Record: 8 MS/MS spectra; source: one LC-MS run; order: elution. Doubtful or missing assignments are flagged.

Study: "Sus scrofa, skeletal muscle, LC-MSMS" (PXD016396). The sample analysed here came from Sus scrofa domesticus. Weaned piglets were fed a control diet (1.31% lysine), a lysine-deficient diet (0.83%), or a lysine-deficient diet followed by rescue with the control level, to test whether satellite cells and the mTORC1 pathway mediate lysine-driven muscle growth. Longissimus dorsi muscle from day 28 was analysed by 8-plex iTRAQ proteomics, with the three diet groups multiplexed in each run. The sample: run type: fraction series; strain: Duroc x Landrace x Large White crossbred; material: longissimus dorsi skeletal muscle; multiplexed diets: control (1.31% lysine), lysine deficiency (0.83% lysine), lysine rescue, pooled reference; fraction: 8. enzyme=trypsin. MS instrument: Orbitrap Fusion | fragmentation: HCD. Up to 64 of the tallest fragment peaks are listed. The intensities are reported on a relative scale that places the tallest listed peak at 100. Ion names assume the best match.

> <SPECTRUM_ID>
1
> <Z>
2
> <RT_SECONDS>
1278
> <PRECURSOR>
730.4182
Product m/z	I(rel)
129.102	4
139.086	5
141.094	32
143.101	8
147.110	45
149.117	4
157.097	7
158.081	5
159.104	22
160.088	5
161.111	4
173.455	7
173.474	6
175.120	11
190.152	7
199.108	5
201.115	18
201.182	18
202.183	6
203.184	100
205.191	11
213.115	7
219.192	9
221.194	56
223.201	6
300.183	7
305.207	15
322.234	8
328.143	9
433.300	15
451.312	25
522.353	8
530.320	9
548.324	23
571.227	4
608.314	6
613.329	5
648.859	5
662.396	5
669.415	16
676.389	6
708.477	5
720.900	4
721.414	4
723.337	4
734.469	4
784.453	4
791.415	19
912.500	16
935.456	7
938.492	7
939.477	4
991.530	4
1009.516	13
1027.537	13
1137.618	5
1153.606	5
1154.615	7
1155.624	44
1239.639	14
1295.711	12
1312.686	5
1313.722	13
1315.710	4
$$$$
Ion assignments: 451.31 -> y1 +K(itraq8), 522.35 -> y2 +A, 669.42 -> y3 +F, 784.45 -> y4 +D, 912.50 -> y6 +GA, 1027.54 -> y7 +D, 548.32 -> b2 +K(itraq8)D, 676.39 -> b4 +GA, 791.42 -> b5 +D, 938.49 -> b6 +F, 1009.52 -> b7 +A, 530.32 -> b2-H2O, 991.53 -> b7-H2O, 721.41 -> precursor-H2O 2+
Interpretation: K(itraq8)DGADFAK(itraq8)
Chance of being right: 0.70
Not ruled out: (itraq8)-KDGADFAK(itraq8) (0.10)

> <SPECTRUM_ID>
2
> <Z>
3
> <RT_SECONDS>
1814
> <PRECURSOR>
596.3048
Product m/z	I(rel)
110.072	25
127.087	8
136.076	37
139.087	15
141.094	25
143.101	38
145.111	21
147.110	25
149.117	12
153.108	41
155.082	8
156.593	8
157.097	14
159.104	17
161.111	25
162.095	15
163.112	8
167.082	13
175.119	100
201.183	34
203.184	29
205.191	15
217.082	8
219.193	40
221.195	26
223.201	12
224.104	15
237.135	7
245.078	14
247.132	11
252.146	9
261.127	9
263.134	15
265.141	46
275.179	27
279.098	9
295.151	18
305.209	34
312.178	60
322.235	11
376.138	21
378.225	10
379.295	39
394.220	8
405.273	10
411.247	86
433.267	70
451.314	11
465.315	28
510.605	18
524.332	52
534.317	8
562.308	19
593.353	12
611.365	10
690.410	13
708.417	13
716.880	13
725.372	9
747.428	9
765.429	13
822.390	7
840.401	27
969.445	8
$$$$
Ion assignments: no assignments
Interpretation: none found

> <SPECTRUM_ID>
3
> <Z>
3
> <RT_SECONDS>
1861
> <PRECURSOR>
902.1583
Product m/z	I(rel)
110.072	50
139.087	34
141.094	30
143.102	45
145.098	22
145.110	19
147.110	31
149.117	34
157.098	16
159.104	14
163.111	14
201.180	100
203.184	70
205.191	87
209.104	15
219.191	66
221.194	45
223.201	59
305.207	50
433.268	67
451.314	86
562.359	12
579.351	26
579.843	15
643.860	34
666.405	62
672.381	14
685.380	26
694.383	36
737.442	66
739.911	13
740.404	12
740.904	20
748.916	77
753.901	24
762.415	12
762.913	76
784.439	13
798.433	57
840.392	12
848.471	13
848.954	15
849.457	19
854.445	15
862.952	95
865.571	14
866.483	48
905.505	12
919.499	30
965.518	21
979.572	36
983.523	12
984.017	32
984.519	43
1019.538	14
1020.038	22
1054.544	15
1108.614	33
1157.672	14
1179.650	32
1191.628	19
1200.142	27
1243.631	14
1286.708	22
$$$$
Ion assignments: 451.31 -> y1 +K(itraq8), 666.41 -> y3 +SQ, 737.44 -> y4 +A, 866.48 -> y5 +E, 979.57 -> y6 +L, 1108.61 -> y7 +E, 1179.65 -> y8 +A, 433.27 -> b1 +(itraq8)-Q, 865.57 -> b2 +K(itraq8), 1157.67 -> b4 +YE, 1286.71 -> b5 +E, 643.86 -> b5 2+, 694.38 -> b6 2+ +T, 762.91 -> b7 2+ +H, 798.43 -> b8 2+ +A, 862.95 -> b9 2+ +E, 919.50 -> b10 2+ +L, 984.02 -> b11 2+ +E, 1019.54 -> b12 2+ +A, 848.47 -> y5-H2O, 849.46 -> y5-NH3, 685.38 -> b6-H2O 2+, 753.90 -> b7-H2O 2+, 854.45 -> b9-NH3 2+, 1054.54 -> b13-NH3 2+, 209.10 -> int. HA, 110.07 -> imm(H), 984.52 -> b11 2+ 13C, 1020.04 -> b12 2+ 13C
Interpretation: (itraq8)-QK(itraq8)YEETHAELEASQK(itraq8) isolated at M+1
Chance of being right: 0.99
Bonds covered: 12 of 14

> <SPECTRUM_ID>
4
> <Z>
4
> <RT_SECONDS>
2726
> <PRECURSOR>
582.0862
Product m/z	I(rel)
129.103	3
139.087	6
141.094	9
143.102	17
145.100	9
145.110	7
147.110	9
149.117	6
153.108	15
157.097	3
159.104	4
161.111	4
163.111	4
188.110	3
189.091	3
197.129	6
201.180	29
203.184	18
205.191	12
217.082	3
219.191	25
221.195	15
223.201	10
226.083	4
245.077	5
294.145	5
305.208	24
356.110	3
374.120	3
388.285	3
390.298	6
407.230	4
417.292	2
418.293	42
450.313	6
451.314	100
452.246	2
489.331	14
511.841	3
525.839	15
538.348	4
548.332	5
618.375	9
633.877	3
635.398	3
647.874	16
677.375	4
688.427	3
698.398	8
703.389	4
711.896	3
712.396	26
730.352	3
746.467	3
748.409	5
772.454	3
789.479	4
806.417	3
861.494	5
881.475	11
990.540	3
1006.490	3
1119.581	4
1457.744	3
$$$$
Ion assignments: 451.31 -> y1 +K(itraq8), 789.48 -> y4 +D(-h2o)QL, 418.29 -> b1 +(itraq8)-I, 489.33 -> b2 +A, 618.38 -> b3 +E, 525.84 -> b4 2+ +K(itraq8), 647.87 -> b6 2+ +DE, 712.40 -> b7 2+ +E, 881.48 -> b10 2+ +ID(-h2o)Q, 772.45 -> y4-NH3, 703.39 -> b7-H2O 2+, 390.30 -> a1, 217.08 -> int. DE-CO, 226.08 -> int. D(-h2o)Q, 245.08 -> int. DE, 356.11 -> int. DEE-H2O, 374.12 -> int. DEE, 452.25 -> int. ID(-h2o)QL, 548.33 -> int. K(itraq8)D, 677.38 -> int. EK(itraq8)D, 748.41 -> int. AEK(itraq8)D, 806.42 -> int. EK(itraq8)DE
Interpretation: (itraq8)-IAEK(itraq8)DEEID(-h2o)QLK(itraq8)
Chance of being right: 0.75
Not ruled out: (itraq8)-IAEK(itraq8)DEE(-h2o)IDQLK(itraq8) (0.10)

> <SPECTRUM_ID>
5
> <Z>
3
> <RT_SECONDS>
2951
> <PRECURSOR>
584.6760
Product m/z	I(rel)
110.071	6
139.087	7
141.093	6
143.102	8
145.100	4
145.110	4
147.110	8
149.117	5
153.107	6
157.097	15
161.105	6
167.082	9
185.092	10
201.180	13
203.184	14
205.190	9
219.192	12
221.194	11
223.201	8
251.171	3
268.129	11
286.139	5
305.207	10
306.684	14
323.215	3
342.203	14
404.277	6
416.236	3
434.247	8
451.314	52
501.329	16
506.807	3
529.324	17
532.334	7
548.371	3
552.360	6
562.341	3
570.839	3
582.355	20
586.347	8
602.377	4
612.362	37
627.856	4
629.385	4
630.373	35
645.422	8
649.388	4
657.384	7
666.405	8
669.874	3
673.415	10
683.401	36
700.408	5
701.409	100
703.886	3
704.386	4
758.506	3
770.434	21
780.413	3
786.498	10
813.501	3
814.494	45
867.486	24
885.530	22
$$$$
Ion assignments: 451.31 -> y1 +K(itraq8), 582.36 -> y2 +M, 683.40 -> y3 +T, 342.20 -> y3 2+, 770.43 -> y4 +S, 867.49 -> y5 +P, 434.25 -> y5 2+, 529.32 -> b2 +(itraq8)-E(-h2o)I, 630.37 -> b3 +T, 701.41 -> b4 +A, 814.49 -> b5 +L, 885.53 -> b6 +A, 612.36 -> b3-H2O, 501.33 -> a2, 602.38 -> a3, 673.42 -> a4, 786.50 -> a5, 157.10 -> int. PS-CO, 167.08 -> int. PS-H2O, 185.09 -> int. PS, 268.13 -> int. PST-H2O, 286.14 -> int. PST
Interpretation: (itraq8)-E(-h2o)ITALAPSTMK(itraq8)
Chance of being right: 0.60
Not ruled out: (itraq8)-E(-h2o)LTALAPSTMK(itraq8) (0.30)

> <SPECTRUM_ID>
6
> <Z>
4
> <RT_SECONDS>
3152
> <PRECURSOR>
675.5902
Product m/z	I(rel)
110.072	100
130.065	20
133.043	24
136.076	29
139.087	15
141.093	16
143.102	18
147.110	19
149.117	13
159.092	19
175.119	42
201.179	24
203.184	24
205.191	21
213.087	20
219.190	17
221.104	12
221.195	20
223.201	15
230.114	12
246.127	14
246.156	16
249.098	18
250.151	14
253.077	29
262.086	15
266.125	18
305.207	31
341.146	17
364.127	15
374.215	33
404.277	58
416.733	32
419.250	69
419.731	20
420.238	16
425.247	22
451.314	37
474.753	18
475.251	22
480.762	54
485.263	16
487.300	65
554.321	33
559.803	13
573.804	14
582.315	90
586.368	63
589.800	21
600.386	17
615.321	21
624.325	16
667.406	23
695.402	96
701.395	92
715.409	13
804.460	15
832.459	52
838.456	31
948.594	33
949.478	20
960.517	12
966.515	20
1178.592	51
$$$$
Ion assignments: 175.12 -> y1 +R, 246.16 -> y2 +A, 374.22 -> y3 +Q, 487.30 -> y4 +I, 586.37 -> y5 +V, 701.40 -> y6 +D, 838.46 -> y7 +H, 419.73 -> y7 2+, 966.52 -> y8 +Q, 1178.59 -> y10 +PD, 589.80 -> y10 2+, 582.32 -> b2 +(itraq8)-NY, 695.40 -> b3 +L, 832.46 -> b4 +H, 416.73 -> b4 2+, 960.52 -> b5 +Q, 480.76 -> b5 2+, 573.80 -> b6 2+ +W, 624.33 -> b7 2+ +T, 949.48 -> y8-NH3, 474.75 -> y8-H2O 2+, 475.25 -> y8-NH3 2+, 615.32 -> b7-H2O 2+, 554.32 -> a2, 667.41 -> a3, 213.09 -> int. PD, 262.09 -> int. TC(cam), 266.13 -> int. HQ, 341.15 -> int. PDQ, 110.07 -> imm(H), 133.04 -> imm(C(cam)), 136.08 -> imm(Y), 159.09 -> imm(W)
Interpretation: (itraq8)-NYLHQWTC(cam)LPDQHDVIQAR isolated at M+1
Chance of being right: 0.99
Bonds covered: 15 of 18

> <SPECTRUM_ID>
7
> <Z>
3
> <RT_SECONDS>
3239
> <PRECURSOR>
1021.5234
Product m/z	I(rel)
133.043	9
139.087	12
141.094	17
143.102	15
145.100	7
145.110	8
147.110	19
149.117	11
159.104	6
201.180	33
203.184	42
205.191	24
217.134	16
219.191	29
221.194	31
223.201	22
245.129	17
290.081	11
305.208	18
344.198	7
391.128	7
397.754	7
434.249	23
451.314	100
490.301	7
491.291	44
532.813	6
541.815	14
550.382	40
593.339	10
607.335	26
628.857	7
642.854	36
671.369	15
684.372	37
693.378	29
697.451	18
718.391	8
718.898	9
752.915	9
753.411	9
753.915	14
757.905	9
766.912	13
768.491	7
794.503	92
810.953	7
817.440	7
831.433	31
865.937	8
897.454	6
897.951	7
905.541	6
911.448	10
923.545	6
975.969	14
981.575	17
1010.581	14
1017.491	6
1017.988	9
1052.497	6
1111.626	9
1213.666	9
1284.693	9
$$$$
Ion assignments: 451.31 -> y1 +K(itraq8), 550.38 -> y2 +V, 697.45 -> y3 +F, 794.50 -> y4 +P, 397.75 -> y4 2+, 923.55 -> y5 +E, 1010.58 -> y6 +S, 1111.63 -> y7 +T, 434.25 -> b1 +(itraq8)-E, 981.58 -> b3 +K(itraq8)D, 491.29 -> b3 2+, 541.82 -> b4 2+ +T, 1213.67 -> b5 +M, 607.34 -> b5 2+, 1284.69 -> b6 +A, 642.85 -> b6 2+, 693.38 -> b7 2+ +T, 766.91 -> b8 2+ +F, 831.43 -> b9 2+ +E, 911.45 -> b10 2+ +C(cam), 975.97 -> b11 2+ +E, 905.54 -> y5-H2O, 532.81 -> b4-H2O 2+, 684.37 -> b7-H2O 2+, 757.91 -> b8-H2O 2+, 1017.49 -> b12-H2O 2+, 1017.99 -> b12-NH3 2+, 217.13 -> int. PF-CO, 245.13 -> int. PF, 290.08 -> int. EC(cam), 391.13 -> int. C(cam)ET, 133.04 -> imm(C(cam))
Interpretation: (itraq8)-EK(itraq8)DTMATFEC(cam)ETSEPFVK(itraq8) isolated at M+1
Chance of being right: 0.99
Bonds covered: 16 of 17

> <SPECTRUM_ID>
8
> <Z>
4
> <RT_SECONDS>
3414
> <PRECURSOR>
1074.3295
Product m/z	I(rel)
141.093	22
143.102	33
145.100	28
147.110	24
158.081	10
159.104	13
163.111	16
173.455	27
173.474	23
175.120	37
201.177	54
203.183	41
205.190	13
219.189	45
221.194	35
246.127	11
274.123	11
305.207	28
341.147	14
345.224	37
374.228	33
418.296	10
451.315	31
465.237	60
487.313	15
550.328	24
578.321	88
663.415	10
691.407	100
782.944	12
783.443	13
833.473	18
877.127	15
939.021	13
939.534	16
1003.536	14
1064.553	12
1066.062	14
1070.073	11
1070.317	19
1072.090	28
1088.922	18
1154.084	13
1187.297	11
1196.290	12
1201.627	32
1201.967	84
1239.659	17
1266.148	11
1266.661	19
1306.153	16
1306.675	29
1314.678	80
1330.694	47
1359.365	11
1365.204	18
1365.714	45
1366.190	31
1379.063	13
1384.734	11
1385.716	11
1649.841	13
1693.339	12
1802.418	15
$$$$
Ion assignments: 175.12 -> y1 +R, 345.22 -> y3 +GI, 939.02 -> y16 2+, 1003.54 -> y17 2+ +E, 1072.09 -> y18 2+ +H, 1266.15 -> y22 2+, 1314.68 -> y23 2+ +P, 1365.20 -> y24 2+ +T, 1201.63 -> y29 3+, 465.24 -> b1 +(itraq8)-C(cam), 578.32 -> b2 +I, 691.41 -> b3 +I, 782.94 -> b8 2+, 833.47 -> b9 2+ +T, 877.13 -> b18 3+, 1306.15 -> y23-NH3 2+, 1306.68 -> b18-NH3 2+, 550.33 -> a2, 663.42 -> a3, 341.15 -> int. PNE, 783.44 -> b8 2+ 13C, 1201.97 -> y29 3+ 13C, 1365.71 -> y24 2+ 13C
Interpretation: (itraq8)-C(cam)IIPNETK(itraq8)TPGAMEHELVLHQLRC(cam)NGVLEGIR isolated at M+1
Chance of being right: 0.85
Bonds covered: 12 of 31